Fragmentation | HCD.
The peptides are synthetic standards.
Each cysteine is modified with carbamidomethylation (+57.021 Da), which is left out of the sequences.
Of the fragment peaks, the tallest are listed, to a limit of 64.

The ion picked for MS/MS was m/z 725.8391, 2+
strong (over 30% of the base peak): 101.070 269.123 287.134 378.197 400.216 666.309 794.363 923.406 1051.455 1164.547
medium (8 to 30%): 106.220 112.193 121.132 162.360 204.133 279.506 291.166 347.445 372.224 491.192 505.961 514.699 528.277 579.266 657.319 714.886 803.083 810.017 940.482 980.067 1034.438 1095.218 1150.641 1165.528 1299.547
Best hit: ASQLQEQSSNSSGK, 99%
Mods: none; Molecular formula: C56H95N19O26; Mass error: -4.1 ppm; Share of listed intensity explained: 69%; Bonds covered: 9 of 13; Neutral mass: 1449.664 Da; Stretches of unproven order: A1-Q3, S9-N10, G13-K14
Peak annotations: 204.133 -> y(2), 291.166 -> y(3), 378.197 -> y(4), 579.266 -> y(6), 666.309 -> y(7), 794.363 -> y(8), 923.406 -> y(9), 1051.455 -> y(10), 1164.547 -> y(11), 287.134 -> b(3), 400.216 -> b(4), 528.277 -> b(5), 657.319 -> b(6), 1034.438 -> y(10)-NH3, 269.123 -> b(3)-H2O, 372.224 -> a(4), 101.070 -> imm. Q